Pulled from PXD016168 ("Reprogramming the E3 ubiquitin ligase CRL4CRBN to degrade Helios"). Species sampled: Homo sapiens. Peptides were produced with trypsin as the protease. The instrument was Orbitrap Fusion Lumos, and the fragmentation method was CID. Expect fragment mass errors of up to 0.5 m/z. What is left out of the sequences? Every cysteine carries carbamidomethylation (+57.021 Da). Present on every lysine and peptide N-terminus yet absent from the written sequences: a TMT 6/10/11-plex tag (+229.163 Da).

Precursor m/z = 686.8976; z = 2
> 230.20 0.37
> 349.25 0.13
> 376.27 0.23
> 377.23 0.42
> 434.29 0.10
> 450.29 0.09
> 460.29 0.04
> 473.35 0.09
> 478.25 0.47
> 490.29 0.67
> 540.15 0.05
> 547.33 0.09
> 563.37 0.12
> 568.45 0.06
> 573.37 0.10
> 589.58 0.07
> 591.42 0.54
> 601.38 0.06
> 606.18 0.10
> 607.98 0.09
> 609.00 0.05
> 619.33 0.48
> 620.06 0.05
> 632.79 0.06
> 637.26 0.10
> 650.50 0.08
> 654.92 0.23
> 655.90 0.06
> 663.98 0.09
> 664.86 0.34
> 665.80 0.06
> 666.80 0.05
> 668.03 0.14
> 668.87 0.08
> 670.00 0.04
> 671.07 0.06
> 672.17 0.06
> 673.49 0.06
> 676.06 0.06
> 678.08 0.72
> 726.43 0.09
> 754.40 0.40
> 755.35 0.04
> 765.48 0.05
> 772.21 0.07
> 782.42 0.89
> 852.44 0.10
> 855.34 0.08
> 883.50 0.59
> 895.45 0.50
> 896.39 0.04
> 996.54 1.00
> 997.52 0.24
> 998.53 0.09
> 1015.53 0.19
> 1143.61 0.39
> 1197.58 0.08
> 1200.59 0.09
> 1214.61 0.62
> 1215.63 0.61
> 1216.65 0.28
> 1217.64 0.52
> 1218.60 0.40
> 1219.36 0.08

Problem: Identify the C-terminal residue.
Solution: Lysine, K.

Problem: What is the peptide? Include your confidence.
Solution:
- FTLYENK (prob. 99%)

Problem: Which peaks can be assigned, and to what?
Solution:
* 996.54 = y6
* 782.42 = y4
* 678.08 = parent-H2O(2+)
* 490.29 = y2
* 883.50 = b5
* 591.42 = b3
* 895.45 = y5
* 619.33 = y3
* 478.25 = b2
* 377.23 = b1
* 754.40 = b4
* 997.52 = b6
* 376.27 = y1
* 349.25 = a1
* 563.37 = a3
* 573.37 = b3-H2O
* 473.35 = y2-NH3
* 450.29 = a2
* 726.43 = a4
* 998.53 = b6 M+1
* 601.38 = y3-H2O
* 765.48 = y4-NH3
* 896.39 = y5 M+1
* 460.29 = b2-H2O
* 755.35 = b4 M+1